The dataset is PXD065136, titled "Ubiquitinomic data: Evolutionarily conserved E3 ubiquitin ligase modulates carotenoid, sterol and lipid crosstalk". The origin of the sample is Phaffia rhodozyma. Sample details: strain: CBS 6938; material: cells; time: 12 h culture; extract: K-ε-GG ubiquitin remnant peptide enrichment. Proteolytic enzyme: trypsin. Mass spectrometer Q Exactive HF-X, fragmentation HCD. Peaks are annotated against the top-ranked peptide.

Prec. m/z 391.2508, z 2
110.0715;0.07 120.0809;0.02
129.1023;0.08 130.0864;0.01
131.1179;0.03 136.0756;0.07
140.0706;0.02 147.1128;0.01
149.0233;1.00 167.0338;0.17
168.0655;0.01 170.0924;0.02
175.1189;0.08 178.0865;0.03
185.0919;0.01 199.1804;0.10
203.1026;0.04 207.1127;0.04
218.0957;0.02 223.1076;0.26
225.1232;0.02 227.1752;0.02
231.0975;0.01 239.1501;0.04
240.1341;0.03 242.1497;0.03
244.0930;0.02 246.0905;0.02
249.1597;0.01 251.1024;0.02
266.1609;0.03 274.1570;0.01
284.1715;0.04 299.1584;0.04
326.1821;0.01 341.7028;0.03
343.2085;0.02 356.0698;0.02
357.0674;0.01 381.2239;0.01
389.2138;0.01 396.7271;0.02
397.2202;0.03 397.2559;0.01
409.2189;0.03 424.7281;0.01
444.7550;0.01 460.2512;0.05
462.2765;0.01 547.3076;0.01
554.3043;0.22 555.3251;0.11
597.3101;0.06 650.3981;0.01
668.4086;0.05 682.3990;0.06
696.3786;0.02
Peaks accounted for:
110.0715 immonium H
129.1023 y1-H2O
130.0864 y1-NH3
147.1128 y1
199.1804 a2
227.1752 b2
266.1609 y2-H2O
284.1715 y2
397.2559 y3
555.3251 y5
650.3981 y6-H2O
668.4086 y6
Proposed peptide: ILSALHK
Est. probability: 90%
Chemical formula: C36H64N10O9; Backbone bonds with an ion: 5 of 6; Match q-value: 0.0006; Order not fixed by the main ion series: S3-A4